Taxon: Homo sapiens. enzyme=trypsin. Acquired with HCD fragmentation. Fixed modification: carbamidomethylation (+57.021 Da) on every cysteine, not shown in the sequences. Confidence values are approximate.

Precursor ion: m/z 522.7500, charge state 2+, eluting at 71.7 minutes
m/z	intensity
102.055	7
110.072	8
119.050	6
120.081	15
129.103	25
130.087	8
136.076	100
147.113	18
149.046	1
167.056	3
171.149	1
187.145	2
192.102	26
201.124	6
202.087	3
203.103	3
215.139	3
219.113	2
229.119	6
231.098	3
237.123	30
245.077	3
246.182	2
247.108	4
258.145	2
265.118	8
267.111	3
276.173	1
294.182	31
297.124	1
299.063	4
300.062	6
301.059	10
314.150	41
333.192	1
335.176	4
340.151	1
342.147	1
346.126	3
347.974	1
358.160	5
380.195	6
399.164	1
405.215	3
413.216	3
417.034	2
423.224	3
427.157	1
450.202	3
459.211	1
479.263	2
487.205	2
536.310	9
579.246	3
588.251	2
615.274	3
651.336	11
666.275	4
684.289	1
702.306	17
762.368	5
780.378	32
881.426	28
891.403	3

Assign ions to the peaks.
imm. E (102.055), imm. F (120.081), y1-H2O (129.103), y1-NH3 (130.087), imm. Y (136.076), y1 (147.113), int DL-CO (201.124), int TE-CO (203.103), int DL (229.119), int TE (231.098), a2 (237.123), int ED (245.077), b2-H2O (247.108), b2 (265.118), y2-H2O (276.173), y2 (294.182), int EDL-H2O (340.151), int TED (346.126), int EDL (358.160), y3-H2O (405.215), y3 (423.224), int TEDL (459.211), int EDLE (487.205), y4 (536.310), y5 (651.336), y6-H2O (762.368), y6 (780.378), y7 (881.426)

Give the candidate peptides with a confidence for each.
#1 YTEDLEFK | firm, 99%
Likely interfering peptide: LEHVVEEEKVDISEDGMK (4+), giving y3 (335.176), b3 (380.195), y4 (450.202), b4 (479.263), y5 (579.246), y6 (666.275)